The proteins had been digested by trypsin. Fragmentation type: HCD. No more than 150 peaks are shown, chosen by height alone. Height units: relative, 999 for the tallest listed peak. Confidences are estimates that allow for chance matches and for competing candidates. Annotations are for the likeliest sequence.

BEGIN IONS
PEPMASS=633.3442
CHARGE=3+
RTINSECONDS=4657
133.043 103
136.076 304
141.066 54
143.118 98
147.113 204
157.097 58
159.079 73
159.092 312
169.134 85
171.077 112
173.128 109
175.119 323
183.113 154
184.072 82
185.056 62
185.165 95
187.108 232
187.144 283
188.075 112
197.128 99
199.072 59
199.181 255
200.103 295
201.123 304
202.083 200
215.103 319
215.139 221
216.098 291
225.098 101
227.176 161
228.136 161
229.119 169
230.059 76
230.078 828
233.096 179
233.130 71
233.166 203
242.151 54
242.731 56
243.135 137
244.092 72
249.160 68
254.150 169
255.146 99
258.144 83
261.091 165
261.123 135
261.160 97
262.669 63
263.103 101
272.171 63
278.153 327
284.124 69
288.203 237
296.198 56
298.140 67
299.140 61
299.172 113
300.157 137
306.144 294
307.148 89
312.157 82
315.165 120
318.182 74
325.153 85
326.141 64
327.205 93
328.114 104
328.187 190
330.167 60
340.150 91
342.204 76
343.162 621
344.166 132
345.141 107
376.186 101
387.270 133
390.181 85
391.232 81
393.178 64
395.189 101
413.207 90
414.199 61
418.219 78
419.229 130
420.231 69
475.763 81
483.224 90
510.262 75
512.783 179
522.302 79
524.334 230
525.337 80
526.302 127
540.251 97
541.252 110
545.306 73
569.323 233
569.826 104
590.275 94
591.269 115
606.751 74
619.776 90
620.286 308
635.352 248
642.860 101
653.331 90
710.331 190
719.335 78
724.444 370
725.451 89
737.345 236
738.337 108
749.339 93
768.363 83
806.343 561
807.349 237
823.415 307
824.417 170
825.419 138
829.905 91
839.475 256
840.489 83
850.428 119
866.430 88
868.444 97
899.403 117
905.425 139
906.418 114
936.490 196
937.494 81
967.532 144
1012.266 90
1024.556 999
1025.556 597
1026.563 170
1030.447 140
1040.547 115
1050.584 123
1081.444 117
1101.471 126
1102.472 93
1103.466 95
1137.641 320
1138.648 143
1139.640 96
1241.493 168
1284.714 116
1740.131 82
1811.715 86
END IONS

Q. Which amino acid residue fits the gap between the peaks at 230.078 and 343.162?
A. The gap amounts to 113.084; the matching residue is leucine or isoleucine (L/I) at residue mass 113.084.

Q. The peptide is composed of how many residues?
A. Residues: 17.

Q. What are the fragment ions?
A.
  175.119 y1
  202.083 a2
  230.078 b2
  262.669 y4 2+
  288.203 y2
  299.172 internal LGQ
  306.144 internal SAF
  307.148 internal SAF iso1
  315.165 a3
  318.182 internal FLG
  325.153 b3-H2O
  342.204 internal DLI
  343.162 b3
  344.166 b3 iso1
  387.270 y3
  414.199 internal LGQD
  419.229 internal ISAF
  420.231 internal ISAF iso1
  475.763 y8-NH3 2+
  512.783 y9 2+
  524.334 y4
  525.337 y4 iso1
  569.323 y10 2+
  569.826 y10 2+ iso1
  642.860 y11 2+
  724.444 y6
  725.451 y6 iso1
  839.475 y7
  967.532 y8
  1024.556 y9
  1025.556 y9 iso1
  1026.563 y9 iso2
  1137.641 y10
  1138.648 y10 iso1
  1284.714 y11

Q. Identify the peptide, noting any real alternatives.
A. NDLISAFLGQDSIHVLR (99%)
Likely also present: TNEIISHAMMDLFDMK (3+), giving y1 147.113, b2 216.098, y2 278.153, b3 345.141, y3 393.178, y4 540.251, y5 653.331, y6 768.363, y7 899.403, y8 1030.447